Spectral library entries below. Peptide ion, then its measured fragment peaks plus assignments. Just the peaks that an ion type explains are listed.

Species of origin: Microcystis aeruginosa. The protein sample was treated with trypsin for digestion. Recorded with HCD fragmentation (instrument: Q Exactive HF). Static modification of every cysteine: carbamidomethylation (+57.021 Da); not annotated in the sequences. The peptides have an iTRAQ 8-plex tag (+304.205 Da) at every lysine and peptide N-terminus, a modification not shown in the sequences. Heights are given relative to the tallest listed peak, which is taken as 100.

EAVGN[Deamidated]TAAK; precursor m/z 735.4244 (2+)
Mz 434.254; rel_int 100; ion b(1)
Mz 505.290; rel_int 72; ion b(2)
Mz 451.316; rel_int 57; ion y(1)
Mz 776.408; rel_int 44; ion b(5)
Mz 604.359; rel_int 44; ion b(3)
Mz 694.438; rel_int 37; ion y(4)
Mz 576.363; rel_int 31; ion a(3)
Mz 305.210; rel_int 27; ion intact tag
Mz 661.382; rel_int 22; ion b(4)
Mz 522.354; rel_int 17; ion y(2)
Mz 866.493; rel_int 16; ion y(6)
Mz 406.258; rel_int 15; ion a(1)
Mz 1036.584; rel_int 11; ion y(8)
Mz 477.298; rel_int 10; ion a(2)
Mz 877.451; rel_int 8; ion b(6)
Mz 948.496; rel_int 8; ion b(7)
Mz 965.559; rel_int 7; ion y(7)
Mz 593.391; rel_int 7; ion y(3)
Mz 809.466; rel_int 7; ion y(5)
Mz 859.444; rel_int 6; ion b(6)-18
Confidence: 99%

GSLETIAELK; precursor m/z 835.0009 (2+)
Mz 451.315; rel_int 100; ion y(1)
Mz 691.389; rel_int 51; ion b(4)
Mz 362.230; rel_int 51; ion b(1)
Mz 305.209; rel_int 46; ion intact tag
Mz 792.434; rel_int 42; ion b(5)
Mz 449.263; rel_int 41; ion b(2)
Mz 976.561; rel_int 36; ion b(7)
Mz 1105.600; rel_int 34; ion b(8)
Mz 564.398; rel_int 33; ion y(2)
Mz 905.519; rel_int 33; ion b(6)
Mz 774.426; rel_int 30; ion b(5)-18
Mz 562.347; rel_int 28; ion b(3)
Mz 764.478; rel_int 21; ion y(4)
Mz 887.515; rel_int 17; ion b(6)-18
Mz 693.441; rel_int 17; ion y(3)
Mz 431.254; rel_int 16; ion b(2)-18
Mz 534.353; rel_int 14; ion a(3)
Mz 978.601; rel_int 10; ion y(6)
Mz 1218.671; rel_int 9; ion b(9)
Mz 663.394; rel_int 9; ion a(4)
Mz 421.272; rel_int 9; ion a(2)
Confidence: 99%

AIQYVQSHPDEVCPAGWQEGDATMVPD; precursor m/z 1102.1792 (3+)
Mz 231.097; rel_int 100; ion y(2)
Mz 916.451; rel_int 23; ion b(13)^2
Mz 159.092; rel_int 20; ion imm W
Mz 376.246; rel_int 19; ion b(1)
Mz 1029.007; rel_int 18; ion b(16)^2
Mz 836.435; rel_int 16; ion b(12)^2
Mz 786.900; rel_int 14; ion b(11)^2
Mz 489.330; rel_int 13; ion b(2)
Mz 617.391; rel_int 10; ion b(3)
Mz 1000.495; rel_int 9; ion b(15)^2
Mz 722.379; rel_int 9; ion b(10)^2
Mz 1231.673; rel_int 9; ion b(8)
Mz 1007.573; rel_int 8; ion b(6)
Mz 780.454; rel_int 7; ion b(4)
Mz 879.520; rel_int 7; ion b(5)
Mz 330.166; rel_int 6; ion y(3)
Mz 258.109; rel_int 6; ion int. QE
Mz 110.072; rel_int 6; ion imm H
Mz 1094.614; rel_int 6; ion b(7)
Mz 226.119; rel_int 5; ion int. PAG
Mz 104.053; rel_int 5; ion imm M
Mz 101.071; rel_int 4; ion imm Q
Mz 1076.594; rel_int 4; ion b(7)-18
Mz 244.108; rel_int 4; ion int. GW
Mz 342.129; rel_int 4; ion int. PDE
Mz 540.253; rel_int 3; ion int. PAGWQ
Mz 430.160; rel_int 3; ion int. QEGD
Mz 329.127; rel_int 3; ion int. CPA
Mz 441.195; rel_int 3; ion int. PDEV
Mz 1122.041; rel_int 3; ion b(17)^2
Confidence: 99%

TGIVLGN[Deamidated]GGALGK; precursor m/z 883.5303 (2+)
Mz 657.421; rel_int 100; ion b(4)-18
Mz 451.315; rel_int 100; ion y(1)
Mz 558.352; rel_int 100; ion b(3)-18
Mz 806.502; rel_int 92; ion y(6)
Mz 445.268; rel_int 74; ion b(2)-18
Mz 874.527; rel_int 72; ion prec-18^2
Mz 305.209; rel_int 62; ion intact tag
Mz 942.552; rel_int 57; ion b(7)-18
Mz 508.337; rel_int 56; ion y(2)
Mz 770.508; rel_int 35; ion b(5)-18
Mz 548.371; rel_int 30; ion a(3)
Mz 978.553; rel_int 30; ion y(8)
Mz 1091.644; rel_int 24; ion y(9)
Mz 576.364; rel_int 23; ion b(3)
Mz 621.422; rel_int 21; ion y(3)
Mz 463.279; rel_int 19; ion b(2)
Mz 827.524; rel_int 19; ion b(6)-18
Mz 921.523; rel_int 18; ion y(7)
Mz 1190.686; rel_int 17; ion y(10)
Mz 749.482; rel_int 14; ion y(5)
Mz 1127.627; rel_int 14; ion b(10)-18
Confidence: 99%